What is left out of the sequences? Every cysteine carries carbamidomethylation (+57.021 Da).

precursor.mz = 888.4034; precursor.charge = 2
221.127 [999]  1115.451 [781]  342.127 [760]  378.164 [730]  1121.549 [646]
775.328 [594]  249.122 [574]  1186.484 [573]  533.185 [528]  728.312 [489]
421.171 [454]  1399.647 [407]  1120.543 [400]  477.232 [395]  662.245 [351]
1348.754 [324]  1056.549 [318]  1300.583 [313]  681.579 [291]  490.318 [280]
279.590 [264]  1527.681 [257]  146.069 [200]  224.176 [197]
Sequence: TFEVLATNGDTHLGGED [90%]
Elemental formula: C75H114N20O30 | Precursor error: -4.9 ppm | Explained intensity: 43% | Cleavages seen: 6 of 16 | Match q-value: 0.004 | Measured neutral mass: 1774.792 Da | Specificity: one end was not made by the enzyme
Explained peaks:
728.312,y7
1115.451,y11
1186.484,y12
1527.681,y15
249.122,b2
378.164,b3
477.232,b4
221.127,a2

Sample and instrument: Proteins were subjected to digestion with trypsin. Measured on Orbitrap Fusion Lumos (HCD).